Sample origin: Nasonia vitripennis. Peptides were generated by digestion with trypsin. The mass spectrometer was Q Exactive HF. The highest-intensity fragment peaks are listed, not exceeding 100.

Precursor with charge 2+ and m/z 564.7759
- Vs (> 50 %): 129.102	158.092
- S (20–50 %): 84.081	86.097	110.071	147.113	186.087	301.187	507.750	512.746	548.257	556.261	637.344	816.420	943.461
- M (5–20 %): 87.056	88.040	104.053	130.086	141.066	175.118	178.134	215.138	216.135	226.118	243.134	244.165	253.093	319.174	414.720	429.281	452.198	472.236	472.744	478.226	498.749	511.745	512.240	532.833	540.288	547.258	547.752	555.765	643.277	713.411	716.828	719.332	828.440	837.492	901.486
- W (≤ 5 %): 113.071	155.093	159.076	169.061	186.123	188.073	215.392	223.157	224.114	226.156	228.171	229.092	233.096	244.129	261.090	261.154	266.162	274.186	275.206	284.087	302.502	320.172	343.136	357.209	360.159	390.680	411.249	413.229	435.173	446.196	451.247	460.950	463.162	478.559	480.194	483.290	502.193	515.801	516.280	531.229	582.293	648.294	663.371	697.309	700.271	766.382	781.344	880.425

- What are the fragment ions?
  147.113	y1
244.165	y2
301.187	y3
429.281	y4
713.411	y6
357.209	y6++
828.440	y7
414.720	y7++
943.461	y8
472.236	y8++
507.750	y9++
186.087	b2
700.271	b6
129.102	y1-H2O
130.086	y1-NH3
226.156	y2-H2O
498.749	y9-H2O++
169.061	b2-NH3
284.087	b3-NH3
87.056	a1
158.092	a2
555.765	precursor-H2O++
556.261	precursor-NH3++
413.229	int. FHK
84.081	imm. K-NH3
88.040	imm. D
110.071	imm. H

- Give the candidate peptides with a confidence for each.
  NADDFHKGPK
ID confidence: 99%

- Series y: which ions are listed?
  y1, y2, y3, y4, y6, y7, y8 and y9.

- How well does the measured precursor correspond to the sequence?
  Error in ppm: +1.1 (calculated m/z 564.7753).